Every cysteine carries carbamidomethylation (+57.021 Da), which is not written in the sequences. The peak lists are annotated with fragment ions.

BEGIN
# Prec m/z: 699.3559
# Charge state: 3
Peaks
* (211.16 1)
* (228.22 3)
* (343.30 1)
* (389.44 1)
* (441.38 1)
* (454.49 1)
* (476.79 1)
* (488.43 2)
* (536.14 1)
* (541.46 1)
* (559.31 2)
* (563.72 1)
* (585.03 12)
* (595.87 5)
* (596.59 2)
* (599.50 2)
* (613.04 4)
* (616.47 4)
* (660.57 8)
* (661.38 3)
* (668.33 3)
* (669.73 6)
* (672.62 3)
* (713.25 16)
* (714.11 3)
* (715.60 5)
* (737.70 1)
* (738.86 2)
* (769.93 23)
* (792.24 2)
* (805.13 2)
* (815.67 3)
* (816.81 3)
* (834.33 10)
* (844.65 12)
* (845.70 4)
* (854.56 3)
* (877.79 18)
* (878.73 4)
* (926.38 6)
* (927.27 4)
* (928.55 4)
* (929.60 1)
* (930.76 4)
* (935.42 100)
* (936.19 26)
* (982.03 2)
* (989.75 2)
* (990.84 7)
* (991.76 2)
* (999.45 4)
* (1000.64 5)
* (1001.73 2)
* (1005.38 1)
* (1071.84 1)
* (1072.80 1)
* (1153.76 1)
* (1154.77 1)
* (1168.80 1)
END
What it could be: not identified
Observed mass: 2095.046 Da

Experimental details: The biological material was derived from Homo sapiens. Sample conditions: strain: MDA-MB-231; material: cells; extract: avidin pulldown of biotinylated proteins. The protein sample was treated with trypsin for digestion. Instrument = LTQ Orbitrap Velos. The fragment scans are low resolution (about ±0.5 m/z).